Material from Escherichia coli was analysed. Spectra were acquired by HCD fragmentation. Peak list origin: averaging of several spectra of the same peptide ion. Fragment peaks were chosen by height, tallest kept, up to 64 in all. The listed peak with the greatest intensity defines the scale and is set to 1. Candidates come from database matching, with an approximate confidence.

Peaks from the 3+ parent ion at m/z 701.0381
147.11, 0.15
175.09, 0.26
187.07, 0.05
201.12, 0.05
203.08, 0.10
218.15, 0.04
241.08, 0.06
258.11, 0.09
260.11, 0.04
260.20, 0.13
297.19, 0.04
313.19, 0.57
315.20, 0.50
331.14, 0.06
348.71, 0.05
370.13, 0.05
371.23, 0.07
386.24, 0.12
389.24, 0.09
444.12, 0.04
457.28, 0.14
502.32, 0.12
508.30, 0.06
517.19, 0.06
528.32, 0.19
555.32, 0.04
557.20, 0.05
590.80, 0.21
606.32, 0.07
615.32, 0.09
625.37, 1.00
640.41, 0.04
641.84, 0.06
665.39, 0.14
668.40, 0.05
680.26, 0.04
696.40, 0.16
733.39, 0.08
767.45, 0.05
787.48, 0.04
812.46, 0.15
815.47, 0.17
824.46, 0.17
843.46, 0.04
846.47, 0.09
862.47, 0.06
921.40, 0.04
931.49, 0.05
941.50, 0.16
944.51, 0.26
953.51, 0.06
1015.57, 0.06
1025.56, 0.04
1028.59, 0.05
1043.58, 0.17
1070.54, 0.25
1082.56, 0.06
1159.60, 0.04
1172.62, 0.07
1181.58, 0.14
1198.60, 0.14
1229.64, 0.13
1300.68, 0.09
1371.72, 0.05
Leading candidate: T(cam)GSLIMIFEVEGAAPAAAPAK - 0.99
Calculated mass: 2100.0925 Da
Source protein: Dihydrolipoyllysine-residue acetyltransferase component of pyruvate dehydrogenase complex (aceF, P06959)
Location: 271-291
Organism: Escherichia coli
Fragment assignments: 147.11 y1; 187.07 internal EG; 201.12 y2-NH3; 218.15 y2; 258.11 internal EGA; 297.19 y3-H2O; 313.19 y7++; 315.20 y3; 348.71 y8++; 371.23 internal GSLI; 386.24 y4; 457.28 y5; 528.32 y6; 625.37 y7; 696.40 y8; 767.45 y9; 824.46 y10; 953.51 y11